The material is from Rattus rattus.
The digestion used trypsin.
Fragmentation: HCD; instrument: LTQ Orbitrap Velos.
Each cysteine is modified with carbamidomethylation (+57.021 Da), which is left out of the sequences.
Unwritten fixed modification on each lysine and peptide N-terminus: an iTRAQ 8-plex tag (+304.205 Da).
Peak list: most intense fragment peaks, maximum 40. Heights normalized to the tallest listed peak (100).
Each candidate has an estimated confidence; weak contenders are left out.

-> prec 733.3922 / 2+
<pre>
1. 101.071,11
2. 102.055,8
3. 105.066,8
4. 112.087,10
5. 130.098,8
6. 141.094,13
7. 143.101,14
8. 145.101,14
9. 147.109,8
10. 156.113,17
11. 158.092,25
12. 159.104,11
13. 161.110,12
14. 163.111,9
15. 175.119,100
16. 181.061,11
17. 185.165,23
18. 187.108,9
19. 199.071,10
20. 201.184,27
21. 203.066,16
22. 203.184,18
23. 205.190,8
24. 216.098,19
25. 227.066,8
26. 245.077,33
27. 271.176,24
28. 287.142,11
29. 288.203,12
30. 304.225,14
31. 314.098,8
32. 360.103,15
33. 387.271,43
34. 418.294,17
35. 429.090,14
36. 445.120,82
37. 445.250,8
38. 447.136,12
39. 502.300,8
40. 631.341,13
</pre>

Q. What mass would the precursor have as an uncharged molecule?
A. M = (m/z − 1.00728) × 2 = 1464.770 Da.

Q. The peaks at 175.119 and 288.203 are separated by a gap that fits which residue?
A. A difference of 113.084 is observed; it matches leucine or isoleucine (L/I), residue mass 113.084.

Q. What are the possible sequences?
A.
1) LSQSDEDVIR (confidence 0.99)

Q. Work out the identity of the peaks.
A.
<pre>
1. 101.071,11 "immonium Q"
2. 102.055,8 "immonium E"
3. 105.066,8 "?"
4. 112.087,10 "immonium R-NH3"
5. 130.098,8 "?"
6. 141.094,13 "?"
7. 143.101,14 "?"
8. 145.101,14 "?"
9. 147.109,8 "?"
10. 156.113,17 "?"
11. 158.092,25 "y1-NH3"
12. 159.104,11 "?"
13. 161.110,12 "?"
14. 163.111,9 "?"
15. 175.119,100 "y1"
16. 181.061,11 "?"
17. 185.165,23 "?"
18. 187.108,9 "?"
19. 199.071,10 "?"
20. 201.184,27 "?"
21. 203.066,16 "?"
22. 203.184,18 "?"
23. 205.190,8 "?"
24. 216.098,19 "?"
25. 227.066,8 "?"
26. 245.077,33 "?"
27. 271.176,24 "y2-NH3"
28. 287.142,11 "?"
29. 288.203,12 "y2"
30. 304.225,14 "?"
31. 314.098,8 "?"
32. 360.103,15 "int(DED)"
33. 387.271,43 "y3"
34. 418.294,17 "b1"
35. 429.090,14 "?"
36. 445.120,82 "?"
37. 445.250,8 "?"
38. 447.136,12 "int(SDED)"
39. 502.300,8 "y4"
40. 631.341,13 "y5"
</pre>

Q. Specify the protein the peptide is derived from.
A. WD repeat-containing protein 26 (Wdr26, A0A8L2Q1C0, Rattus norvegicus), residues 185 to 194.

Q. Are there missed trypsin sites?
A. It has none.

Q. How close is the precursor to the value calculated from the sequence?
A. The theoretical m/z is 733.3936, which gives an error of -1.9 ppm.

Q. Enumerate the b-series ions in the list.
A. b1.